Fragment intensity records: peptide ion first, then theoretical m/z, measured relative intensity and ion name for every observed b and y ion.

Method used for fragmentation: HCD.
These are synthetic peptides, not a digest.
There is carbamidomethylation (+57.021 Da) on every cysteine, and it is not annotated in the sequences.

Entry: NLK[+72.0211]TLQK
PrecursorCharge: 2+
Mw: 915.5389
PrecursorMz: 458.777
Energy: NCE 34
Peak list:
147.113 530 = y1; 228.134 149 = b2; 275.171 258 = y2; 388.255 220 = y3; 401.755 43 = y6++; 428.250 164 = b3;
489.303 502 = y4; 529.298 34 = b4; 689.419 1000 = y5; 802.503 102 = y6

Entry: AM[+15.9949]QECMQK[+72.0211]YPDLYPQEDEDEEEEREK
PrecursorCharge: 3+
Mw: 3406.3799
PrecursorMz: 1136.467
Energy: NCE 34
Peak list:
561.299 133 = y4; 831.342 1000 = y13++; 912.874 186 = y14++; 1063.454 171 = y8; 1075.456 181 = y17++; 1192.496 152 = y9;
1307.523 196 = y10; 1661.677 459 = y13

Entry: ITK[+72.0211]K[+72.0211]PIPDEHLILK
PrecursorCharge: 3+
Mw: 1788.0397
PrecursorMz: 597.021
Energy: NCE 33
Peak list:
147.113 149 = y1; 187.144 118 = y3++; 215.139 121 = b2; 260.197 99 = y2; 308.189 111 = b4++; 312.216 12 = y5++;
356.716 94 = b5++; 373.281 40 = y3; 376.737 14 = y6++; 415.255 77 = b3; 482.777 367 = y8++; 486.365 45 = y4;
539.319 20 = y9++; 587.845 22 = y10++; 615.371 281 = b4; 623.424 78 = y5; 687.903 90 = y11++; 712.424 66 = b5;
752.466 105 = y6; 825.508 14 = b6; 867.493 96 = y7; 964.546 1000 = y8; 1077.630 28 = y9; 1174.683 297 = y10;
1374.799 26 = y11

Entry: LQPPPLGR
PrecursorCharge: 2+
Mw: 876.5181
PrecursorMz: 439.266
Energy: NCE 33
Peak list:
175.119 173 = y1; 221.642 48 = y4++; 232.140 32 = y2; 242.150 170 = b2; 270.169 472 = y5++; 318.695 306 = y6++;
345.224 26 = y3; 442.277 287 = y4; 539.330 343 = y5; 636.383 1000 = y6

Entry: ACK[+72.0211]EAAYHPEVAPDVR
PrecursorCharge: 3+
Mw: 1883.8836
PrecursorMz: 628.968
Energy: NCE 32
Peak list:
175.119 239 = y1; 195.111 3 = y3++; 232.075 3 = b2; 274.187 1000 = y2; 389.214 11 = y3; 432.191 7 = b3;
441.738 61 = y8++; 486.267 38 = y4; 510.267 49 = y9++; 557.304 42 = y5; 561.234 3 = b4; 591.799 52 = y10++;
627.317 32 = y11++; 656.373 73 = y6; 662.836 112 = y12++; 727.357 153 = y13++; 748.846 24 = b13++; 785.415 45 = y7;
827.415 165 = y14++; 882.468 435 = y8; 907.431 8 = y15++; 1019.527 71 = y9; 1182.590 20 = y10; 1324.664 7 = y12